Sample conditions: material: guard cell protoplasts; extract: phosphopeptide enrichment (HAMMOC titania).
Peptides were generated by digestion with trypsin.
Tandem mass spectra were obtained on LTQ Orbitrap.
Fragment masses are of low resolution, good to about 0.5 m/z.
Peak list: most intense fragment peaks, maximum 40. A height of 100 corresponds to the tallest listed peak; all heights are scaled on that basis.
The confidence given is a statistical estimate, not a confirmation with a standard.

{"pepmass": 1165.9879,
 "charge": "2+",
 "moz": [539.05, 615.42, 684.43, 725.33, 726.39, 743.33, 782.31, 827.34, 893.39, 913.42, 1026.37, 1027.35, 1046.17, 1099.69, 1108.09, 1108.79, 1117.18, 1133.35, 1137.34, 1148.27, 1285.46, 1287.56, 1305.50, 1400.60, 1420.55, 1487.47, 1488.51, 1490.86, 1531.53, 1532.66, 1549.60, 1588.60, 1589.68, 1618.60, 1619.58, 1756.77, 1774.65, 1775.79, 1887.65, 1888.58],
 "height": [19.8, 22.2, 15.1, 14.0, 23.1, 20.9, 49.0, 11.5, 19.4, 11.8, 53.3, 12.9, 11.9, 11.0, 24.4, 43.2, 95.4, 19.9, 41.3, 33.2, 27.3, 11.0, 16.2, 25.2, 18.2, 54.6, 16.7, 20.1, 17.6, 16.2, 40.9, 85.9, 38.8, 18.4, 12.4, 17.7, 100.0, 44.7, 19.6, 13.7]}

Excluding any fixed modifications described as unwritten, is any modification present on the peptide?
Yes: phosphorylation on S14.

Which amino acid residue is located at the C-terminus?
Residue: lysine (K).

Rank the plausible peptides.
DNLTLWTSDMQDES(+79.97)PEEIK
Estimated probability: 0.99

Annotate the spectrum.
y5	615.42
y6	782.31
y8	1026.37
y10	1285.46
y11	1400.60
y12	1487.47
y13	1588.60
y14	1774.65
y15	1887.65
y18^2	1108.79
b6	743.33
b11	1305.50
b12	1420.55
b13	1549.60
y6-H3PO4	684.43
y7-H2O	893.39
b6-H2O	725.33
b6-NH3	726.39
b7-NH3	827.34
b8-H2O	913.42
b11-H2O	1287.56
b13-H2O	1531.53
b14-H3PO4	1618.60
prec-H3PO4^2	1117.18
y8 iso1	1027.35
y12 iso1	1488.51
b13-H2O iso1	1532.66
y13 iso1	1589.68
b14-H3PO4 iso1	1619.58
y14 iso1	1775.79
y15 iso1	1888.58